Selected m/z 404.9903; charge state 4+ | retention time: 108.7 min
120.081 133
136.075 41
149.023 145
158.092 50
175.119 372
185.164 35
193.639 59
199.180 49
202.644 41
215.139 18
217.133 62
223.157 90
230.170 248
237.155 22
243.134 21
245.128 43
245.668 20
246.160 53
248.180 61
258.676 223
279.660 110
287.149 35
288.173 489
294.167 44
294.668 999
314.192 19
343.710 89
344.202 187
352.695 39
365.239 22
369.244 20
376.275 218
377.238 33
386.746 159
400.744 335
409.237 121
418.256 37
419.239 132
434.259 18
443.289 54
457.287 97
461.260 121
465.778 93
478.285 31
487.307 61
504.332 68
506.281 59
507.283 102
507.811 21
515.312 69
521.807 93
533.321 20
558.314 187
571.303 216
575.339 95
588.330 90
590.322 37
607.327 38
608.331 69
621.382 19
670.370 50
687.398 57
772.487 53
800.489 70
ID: [TMT6plex]-RSDVLLEPFRR
Chance of being right: 0.99
PTMs: a TMT 6/10/11-plex tag on the N-terminus | Elemental formula: C69[13C]4H122N21[15N]O19 | Error: -2.5 ppm | Share of listed intensity explained: 67% | Cleavages seen: 9 of 10 | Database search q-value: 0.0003 | Protein match: Alpha-methylacyl-CoA racemase (AMACR, Q9UHK6) | Protein positions: 72-82 | Protein's organism: Homo sapiens | Neutral mass: 1615.932 Da | Residues whose order the peaks leave open: F9-R10
Peak annotations:
mz,ion
175.12,y1 +R
478.29,y3 +FR
575.34,y4 +P
288.17,y4++
352.70,y5++ +E
409.24,y6++ +L
465.78,y7++ +L
515.31,y8++ +V
193.64,b1++ +[TMT6plex]-R
237.16,b2++ +S
588.33,b3 +D
294.67,b3++
687.40,b4 +V
344.20,b4++
400.74,b5++ +L
457.29,b6++ +L
521.81,b7++ +E
158.09,y1-NH3
314.19,y2-NH3
461.26,y3-NH3
558.31,y4-NH3
279.66,y4-NH3++
571.30,b3-NH3
670.37,b4-NH3
215.14,internal-LE-CO
217.13,internal-PF-CO
243.13,internal-LE
245.13,internal-PF
120.08,imm F
230.17,tag ion

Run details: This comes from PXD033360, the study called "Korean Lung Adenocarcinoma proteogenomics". The sample material stems from Homo sapiens. Sample details: material: lung tissue; clinical group: never-smoker lung adenocarcinoma without EGFR or ALK alteration; extract: tryptic peptides, high-pH reversed-phase fraction, global proteome; fraction: 6. Enzymatic digestion was performed using trypsin. Instrument: Q Exactive, HCD.